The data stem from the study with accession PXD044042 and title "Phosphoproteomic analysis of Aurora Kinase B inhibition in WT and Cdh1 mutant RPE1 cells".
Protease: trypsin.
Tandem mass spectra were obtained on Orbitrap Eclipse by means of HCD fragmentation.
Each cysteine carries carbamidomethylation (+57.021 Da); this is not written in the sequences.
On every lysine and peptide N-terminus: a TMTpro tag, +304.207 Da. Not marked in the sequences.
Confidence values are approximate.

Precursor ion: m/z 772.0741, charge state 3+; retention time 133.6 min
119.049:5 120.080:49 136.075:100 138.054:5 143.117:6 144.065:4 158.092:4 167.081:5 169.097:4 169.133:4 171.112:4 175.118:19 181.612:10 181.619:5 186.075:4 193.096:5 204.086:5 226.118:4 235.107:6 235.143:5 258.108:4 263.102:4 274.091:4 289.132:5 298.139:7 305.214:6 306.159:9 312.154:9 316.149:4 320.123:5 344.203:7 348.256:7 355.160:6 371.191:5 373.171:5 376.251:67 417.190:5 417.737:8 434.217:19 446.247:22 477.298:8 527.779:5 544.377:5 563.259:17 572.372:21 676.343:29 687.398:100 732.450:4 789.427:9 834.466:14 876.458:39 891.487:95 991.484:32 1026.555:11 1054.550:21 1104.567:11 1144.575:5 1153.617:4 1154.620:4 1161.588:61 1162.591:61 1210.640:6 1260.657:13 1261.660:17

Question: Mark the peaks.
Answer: [(175.12, "y(1)"), (306.16, "y(2)"), (434.22, "y(3)"), (563.26, "y(4)"), (676.34, "y(5)"), (789.43, "y(6)"), (876.46, "y(7)"), (991.48, "y(8)"), (1104.57, "y(9)"), (1161.59, "y(10)"), (1260.66, "y(11)"), (376.25, "b(1)"), (572.37, "b(3)"), (687.40, "b(4)"), (834.47, "b(5)"), (891.49, "b(6)"), (1054.55, "b(7)"), (1153.62, "b(8)"), (1210.64, "b(9)"), (158.09, "y(1)-NH3"), (289.13, "y(2)-NH3"), (417.19, "y(3)-NH3"), (348.26, "a(1)"), (544.38, "a(3)"), (1026.56, "a(7)"), (143.12, "int(GI-CO)"), (171.11, "int(GI)"), (235.11, "int(DF-CO)"), (258.11, "int(EQ)"), (263.10, "int(DF)"), (298.14, "int(IDS-H2O)"), (312.15, "int(PVD)"), (316.15, "int(IDS)"), (320.12, "int(DFG)"), (371.19, "int(LEQ)"), (373.17, "int(GIDS)"), (120.08, "immonium F"), (136.08, "immonium Y"), (305.21, "intact tag"), (1154.62, "b(8) isotope"), (1162.59, "y(10) isotope"), (1261.66, "y(11) isotope")]

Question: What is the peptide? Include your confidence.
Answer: APVDFGYVGIDSILEQMR
Confidence: 0.99

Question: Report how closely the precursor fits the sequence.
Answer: Calculated m/z: 772.0739; error: +0.2 ppm.

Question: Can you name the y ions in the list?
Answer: y1, y2, y3, y4, y5, y6, y7, y8, y9, y10 and y11.

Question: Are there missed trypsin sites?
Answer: No site was missed.